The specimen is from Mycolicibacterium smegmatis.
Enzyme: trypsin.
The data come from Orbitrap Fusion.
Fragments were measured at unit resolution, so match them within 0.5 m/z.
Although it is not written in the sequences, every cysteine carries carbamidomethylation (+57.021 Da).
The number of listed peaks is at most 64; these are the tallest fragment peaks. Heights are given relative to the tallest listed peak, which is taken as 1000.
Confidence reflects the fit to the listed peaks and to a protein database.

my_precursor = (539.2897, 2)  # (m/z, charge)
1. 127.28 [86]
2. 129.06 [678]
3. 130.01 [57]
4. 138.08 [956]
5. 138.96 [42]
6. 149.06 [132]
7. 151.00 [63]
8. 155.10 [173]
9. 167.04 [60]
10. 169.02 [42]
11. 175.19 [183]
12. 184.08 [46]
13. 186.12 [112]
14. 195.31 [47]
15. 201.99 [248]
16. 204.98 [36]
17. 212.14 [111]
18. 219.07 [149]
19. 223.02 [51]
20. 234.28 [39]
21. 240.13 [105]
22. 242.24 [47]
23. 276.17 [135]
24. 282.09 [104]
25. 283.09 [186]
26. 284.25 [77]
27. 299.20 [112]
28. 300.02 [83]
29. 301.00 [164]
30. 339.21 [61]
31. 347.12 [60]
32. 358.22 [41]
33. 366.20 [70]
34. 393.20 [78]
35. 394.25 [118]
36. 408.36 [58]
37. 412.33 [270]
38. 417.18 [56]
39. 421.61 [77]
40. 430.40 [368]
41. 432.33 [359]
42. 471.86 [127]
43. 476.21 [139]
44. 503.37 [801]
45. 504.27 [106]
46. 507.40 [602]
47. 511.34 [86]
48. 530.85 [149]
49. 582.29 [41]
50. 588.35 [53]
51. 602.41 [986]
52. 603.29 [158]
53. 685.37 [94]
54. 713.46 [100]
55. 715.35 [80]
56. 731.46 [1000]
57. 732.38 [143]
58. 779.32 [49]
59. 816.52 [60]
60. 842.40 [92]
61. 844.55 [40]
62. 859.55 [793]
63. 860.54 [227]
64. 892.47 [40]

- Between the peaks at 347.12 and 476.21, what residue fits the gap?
  Between the peaks lies a gap of 129.09, matching glutamate (E), for which the residue mass is 129.04.

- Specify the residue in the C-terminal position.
  Arginine (R).

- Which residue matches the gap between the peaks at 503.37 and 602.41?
  The peaks are 99.04 apart, matching valine (V) with residue mass 99.07.

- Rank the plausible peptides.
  {"AM[Oxidation]KEVAGSLR": "99%"}

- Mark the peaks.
  y1 (175.19) | b2 (219.07) | b3 (347.12) | y3-NH3 (358.22) | y8^2 (430.40) | y4 (432.33) | b4 (476.21) | y5 (503.37) | y5 M+1 (504.27) | y6 (602.41) | y6 M+1 (603.29) | b7-H2O (685.37) | y7-H2O (713.46) | y7 (731.46) | y7 M+1 (732.38) | y8 (859.55) | y8 M+1 (860.54)

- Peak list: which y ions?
  y1, y4, y5, y6, y7 and y8.

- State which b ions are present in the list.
  b2, b3 and b4.